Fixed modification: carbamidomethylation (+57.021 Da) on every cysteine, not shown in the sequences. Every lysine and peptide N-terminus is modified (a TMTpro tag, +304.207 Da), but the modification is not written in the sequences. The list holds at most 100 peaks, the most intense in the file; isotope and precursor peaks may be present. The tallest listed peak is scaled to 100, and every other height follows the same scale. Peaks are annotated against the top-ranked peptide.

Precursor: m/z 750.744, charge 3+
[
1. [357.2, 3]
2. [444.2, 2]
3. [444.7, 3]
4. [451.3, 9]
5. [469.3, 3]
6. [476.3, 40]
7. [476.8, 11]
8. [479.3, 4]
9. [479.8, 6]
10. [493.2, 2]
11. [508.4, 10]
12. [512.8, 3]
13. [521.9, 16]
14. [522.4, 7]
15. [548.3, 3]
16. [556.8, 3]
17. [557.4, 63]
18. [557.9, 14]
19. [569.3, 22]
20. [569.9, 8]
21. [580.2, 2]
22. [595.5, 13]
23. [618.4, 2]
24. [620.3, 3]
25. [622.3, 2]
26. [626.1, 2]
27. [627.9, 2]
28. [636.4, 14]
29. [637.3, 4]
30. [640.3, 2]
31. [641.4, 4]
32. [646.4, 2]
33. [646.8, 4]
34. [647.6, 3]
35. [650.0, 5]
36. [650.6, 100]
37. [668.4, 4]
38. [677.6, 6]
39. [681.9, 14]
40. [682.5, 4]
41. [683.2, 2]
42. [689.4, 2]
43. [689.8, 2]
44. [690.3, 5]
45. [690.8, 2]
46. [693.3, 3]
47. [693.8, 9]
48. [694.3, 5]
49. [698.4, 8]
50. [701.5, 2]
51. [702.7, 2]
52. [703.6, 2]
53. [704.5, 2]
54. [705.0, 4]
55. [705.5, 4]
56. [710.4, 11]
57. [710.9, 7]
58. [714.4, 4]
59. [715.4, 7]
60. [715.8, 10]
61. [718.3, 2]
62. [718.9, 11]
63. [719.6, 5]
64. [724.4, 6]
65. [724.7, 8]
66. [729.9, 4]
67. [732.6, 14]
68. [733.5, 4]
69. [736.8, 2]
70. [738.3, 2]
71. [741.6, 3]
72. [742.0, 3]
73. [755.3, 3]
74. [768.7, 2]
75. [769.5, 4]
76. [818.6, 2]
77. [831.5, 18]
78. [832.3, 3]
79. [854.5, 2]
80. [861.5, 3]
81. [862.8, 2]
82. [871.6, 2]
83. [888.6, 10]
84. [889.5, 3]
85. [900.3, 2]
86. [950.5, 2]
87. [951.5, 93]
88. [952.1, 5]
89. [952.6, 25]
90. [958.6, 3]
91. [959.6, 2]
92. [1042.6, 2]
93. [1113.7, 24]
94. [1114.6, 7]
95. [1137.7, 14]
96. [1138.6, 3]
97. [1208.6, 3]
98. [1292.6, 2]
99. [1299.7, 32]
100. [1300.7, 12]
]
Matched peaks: 451.3 -> y1, 508.4 -> y2, 595.5 -> y3, 854.5 -> y5, 951.5 -> y6, 476.3 -> y6^2, 1137.7 -> y7, 569.3 -> y7^2, 1208.6 -> y8, 681.9 -> y10^2, 710.4 -> y11^2, 831.5 -> b5, 888.6 -> b6, 1042.6 -> b8, 521.9 -> b8^2, 1113.7 -> b9, 557.4 -> b9^2, 1299.7 -> b10, 650.6 -> b10^2, 832.3 -> b5 isotope, 889.5 -> b6 isotope, 1114.6 -> b9 isotope, 1138.6 -> y7 isotope, 1300.7 -> b10 isotope
ID: VLDAQGPGAWPVCSGK
Assignment confidence: 0.99
PTMs: only the fixed ones | Elemental formula: C88[13C]14H162N22[15N]4O28S | Calculated monoisotopic mass: 2249.2124 Da | Share of listed intensity explained: 60% | Bonds covered: 9 of 15 | Source protein: Putative secreted protein (KY5_7364, A0A291QLE7) | Residues: 105-120 | Taxon: Streptomyces formicae | Measured neutral mass: 2249.210 Da

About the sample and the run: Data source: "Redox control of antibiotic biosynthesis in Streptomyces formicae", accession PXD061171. The material is from Streptomyces formicae. The sample: material: whole-cell biomass; medium: SFM agar; time: 5 days growth. The proteins underwent trypsin digestion. Which instrument and fragmentation? Orbitrap Eclipse and CID. MS2 resolution: low (0.5 m/z tolerance).